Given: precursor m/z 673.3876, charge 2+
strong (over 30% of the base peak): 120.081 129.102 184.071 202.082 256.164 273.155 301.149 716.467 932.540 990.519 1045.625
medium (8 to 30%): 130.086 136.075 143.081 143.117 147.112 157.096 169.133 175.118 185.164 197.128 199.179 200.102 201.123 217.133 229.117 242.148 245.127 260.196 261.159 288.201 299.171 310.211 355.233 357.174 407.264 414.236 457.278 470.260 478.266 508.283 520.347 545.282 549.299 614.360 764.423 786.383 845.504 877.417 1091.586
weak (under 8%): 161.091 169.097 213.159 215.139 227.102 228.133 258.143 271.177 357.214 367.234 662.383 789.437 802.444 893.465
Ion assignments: imm. F = 120.081, y1-H2O+ = 129.102, y1-NH3+ = 130.086, y1+ = 147.112, int. PV-CO = 169.133, b2-H2O+ = 184.071, int. VL-CO = 185.164, int. PV = 197.128, int. LS = 201.123, b2+ = 202.082, int. VL = 213.159, int. EP = 227.102, y2+ = 260.196, int. LF = 261.159, a3+ = 273.155, b3+ = 301.149, int. PVL = 310.211, y3+ = 407.264, b4+ = 414.236, int. PVLF = 457.278, y4+ = 520.347, y6+ = 716.467, y7+ = 845.504, y8+ = 932.540, y9+ = 1045.625
Hits:
- [+43.0058]-SAVLSEPVLFLK (near certain, 99%)
Modified residues: carbamylation on the N-terminus | Molecular formula: C63H104N14O18 | Monoisotopic mass: 1344.7653 Da | Precursor mass error: -3.5 ppm | Bond coverage: 9 of 11 | Measured neutral mass: 1344.761 Da | Order not fixed by the main ion series: S1-A2, P7-V8

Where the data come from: The sample analysed here came from Homo sapiens. Recorded for this sample: run type: fraction series; strain: HEK293; material: cells; dose: 1 mg peptide; fraction: 01. Proteins were subjected to digestion with trypsin. The spectra were recorded with HCD fragmentation.